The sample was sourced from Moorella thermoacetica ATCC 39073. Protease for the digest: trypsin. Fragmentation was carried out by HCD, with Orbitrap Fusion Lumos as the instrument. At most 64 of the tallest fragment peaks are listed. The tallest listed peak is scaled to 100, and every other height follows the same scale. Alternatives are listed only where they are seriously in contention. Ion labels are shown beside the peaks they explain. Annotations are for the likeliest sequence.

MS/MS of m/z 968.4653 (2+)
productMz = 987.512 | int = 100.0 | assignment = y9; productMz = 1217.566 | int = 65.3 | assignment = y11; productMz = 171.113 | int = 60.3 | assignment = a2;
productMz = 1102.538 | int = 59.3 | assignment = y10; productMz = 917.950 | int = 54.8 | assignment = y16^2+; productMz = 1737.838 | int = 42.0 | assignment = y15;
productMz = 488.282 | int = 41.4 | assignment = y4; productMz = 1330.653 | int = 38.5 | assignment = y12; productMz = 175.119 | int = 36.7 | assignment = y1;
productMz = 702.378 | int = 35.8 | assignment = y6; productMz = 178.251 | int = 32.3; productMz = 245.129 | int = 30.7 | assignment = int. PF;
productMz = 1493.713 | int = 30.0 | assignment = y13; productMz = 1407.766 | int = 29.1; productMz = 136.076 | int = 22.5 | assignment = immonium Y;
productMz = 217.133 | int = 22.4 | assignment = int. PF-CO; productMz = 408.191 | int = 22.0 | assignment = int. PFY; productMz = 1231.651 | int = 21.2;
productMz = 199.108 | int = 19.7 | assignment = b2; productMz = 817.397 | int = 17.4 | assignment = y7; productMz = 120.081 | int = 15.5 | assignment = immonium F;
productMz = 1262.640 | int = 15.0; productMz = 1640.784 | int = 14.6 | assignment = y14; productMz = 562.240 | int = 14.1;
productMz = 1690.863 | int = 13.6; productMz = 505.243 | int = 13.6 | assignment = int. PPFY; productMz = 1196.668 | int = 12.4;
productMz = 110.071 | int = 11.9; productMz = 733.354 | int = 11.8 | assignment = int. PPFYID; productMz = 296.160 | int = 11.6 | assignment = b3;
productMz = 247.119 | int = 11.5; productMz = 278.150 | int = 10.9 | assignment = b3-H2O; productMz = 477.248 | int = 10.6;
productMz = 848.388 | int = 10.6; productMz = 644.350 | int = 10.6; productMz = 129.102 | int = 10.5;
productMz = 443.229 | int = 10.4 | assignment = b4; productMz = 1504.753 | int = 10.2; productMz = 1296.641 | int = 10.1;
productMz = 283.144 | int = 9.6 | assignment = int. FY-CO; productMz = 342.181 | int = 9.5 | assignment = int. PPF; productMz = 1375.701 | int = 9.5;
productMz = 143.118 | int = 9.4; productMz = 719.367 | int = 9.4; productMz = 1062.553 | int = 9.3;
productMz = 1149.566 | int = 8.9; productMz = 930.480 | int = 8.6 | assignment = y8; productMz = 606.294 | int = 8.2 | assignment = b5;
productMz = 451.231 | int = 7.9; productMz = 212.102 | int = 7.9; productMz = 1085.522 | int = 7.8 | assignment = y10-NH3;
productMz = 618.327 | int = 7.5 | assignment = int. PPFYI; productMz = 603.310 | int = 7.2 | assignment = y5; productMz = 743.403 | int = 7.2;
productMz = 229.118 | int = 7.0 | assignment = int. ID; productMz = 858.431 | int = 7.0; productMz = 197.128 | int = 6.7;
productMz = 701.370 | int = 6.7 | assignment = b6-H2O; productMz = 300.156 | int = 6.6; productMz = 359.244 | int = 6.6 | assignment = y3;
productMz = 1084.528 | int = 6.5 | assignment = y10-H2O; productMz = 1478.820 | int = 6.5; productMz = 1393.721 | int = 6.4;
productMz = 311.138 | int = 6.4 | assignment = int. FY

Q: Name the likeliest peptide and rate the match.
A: TPPFYIDDGIDVDEALR 90%

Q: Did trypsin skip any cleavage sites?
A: Missed sites: 0.